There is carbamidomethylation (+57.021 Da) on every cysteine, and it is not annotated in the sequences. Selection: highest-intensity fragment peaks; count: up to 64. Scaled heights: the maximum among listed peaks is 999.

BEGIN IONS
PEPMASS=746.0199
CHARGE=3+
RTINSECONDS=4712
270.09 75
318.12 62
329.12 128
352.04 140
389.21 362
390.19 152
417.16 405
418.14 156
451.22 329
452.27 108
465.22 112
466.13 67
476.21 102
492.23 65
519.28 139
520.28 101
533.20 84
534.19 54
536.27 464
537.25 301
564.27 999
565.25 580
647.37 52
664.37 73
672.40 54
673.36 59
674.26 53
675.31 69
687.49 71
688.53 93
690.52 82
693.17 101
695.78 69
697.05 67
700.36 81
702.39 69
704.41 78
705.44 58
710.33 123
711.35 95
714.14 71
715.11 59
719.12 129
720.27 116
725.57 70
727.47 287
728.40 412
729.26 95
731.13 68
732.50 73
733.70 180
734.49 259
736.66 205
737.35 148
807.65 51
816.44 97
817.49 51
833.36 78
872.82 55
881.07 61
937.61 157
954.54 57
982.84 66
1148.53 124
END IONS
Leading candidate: GTLGYLDPEYYMTQQLSEK, probability 0.99
Modifications: none; Formula: C100H150N22O34S; Calculated mass: 2235.0406 Da; Mass error: -1.2 ppm; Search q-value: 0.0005; Measured neutral mass: 2235.038 Da; Residues the ladder does not order: G1-G4, L6-P8, E9-Y10, Y11-M12, S17-K19
Ions assigned: 564.27 y9++; 417.16 y7++; 937.61 b16++; 329.12 b4; 710.33 y11++; 476.21 y4; 816.44 y13++ or y7-NH3; 833.36 y7; 732.50 y6; 492.23 b5; 881.07 b15++; 954.54 y15++; 872.82 y14++

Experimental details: Proteins were proteolysed with trypsin. Fragmentation type: CID. The fragment scans are low resolution (about ±0.5 m/z).